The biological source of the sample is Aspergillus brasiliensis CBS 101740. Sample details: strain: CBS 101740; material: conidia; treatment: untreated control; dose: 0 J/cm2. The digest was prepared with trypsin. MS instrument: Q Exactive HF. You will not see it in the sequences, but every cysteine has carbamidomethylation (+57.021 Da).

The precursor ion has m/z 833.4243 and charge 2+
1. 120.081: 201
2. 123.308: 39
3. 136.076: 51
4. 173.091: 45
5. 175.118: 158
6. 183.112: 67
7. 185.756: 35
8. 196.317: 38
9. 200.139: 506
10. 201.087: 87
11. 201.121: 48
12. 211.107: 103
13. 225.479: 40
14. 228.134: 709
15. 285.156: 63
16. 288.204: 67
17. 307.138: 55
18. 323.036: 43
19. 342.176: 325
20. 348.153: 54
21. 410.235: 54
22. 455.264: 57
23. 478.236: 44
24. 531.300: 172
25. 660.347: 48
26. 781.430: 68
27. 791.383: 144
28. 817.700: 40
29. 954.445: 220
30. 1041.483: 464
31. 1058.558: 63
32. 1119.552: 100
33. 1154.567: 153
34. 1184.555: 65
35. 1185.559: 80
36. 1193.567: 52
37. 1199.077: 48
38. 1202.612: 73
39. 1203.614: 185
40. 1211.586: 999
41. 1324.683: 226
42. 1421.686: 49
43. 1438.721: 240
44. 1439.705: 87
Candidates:
1. NLNIGLSYMEGWLR, probability 0.99
Mods: none | Explained intensity: 76% | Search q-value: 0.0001 | Source protein: Malate synthase (ASPBRDRAFT_46355, A0A1L9UBU2) | Protein positions: 423-436 | Neutral mass: 1664.834 Da | Order not shown by the fragments: N1-L2, G11-W12
Labelled peaks: immonium Y at 136.08 | y1 at 175.12 | internal LS-H2O at 183.11 | a2 at 200.14 | internal LS at 201.12 | b2-NH3 at 211.11 | b2 at 228.13 | internal NIG at 285.16 | y2 at 288.20 | b3 at 342.18 | b4 at 455.26 | y4 at 531.30 | y5 at 660.35 | y6 at 791.38 | y7 at 954.45 | y8 at 1041.48 | y9 at 1154.57 | y10-H2O at 1193.57 | y10 at 1211.59 | y11 at 1324.68 | y12-NH3 at 1421.69 | y12 at 1438.72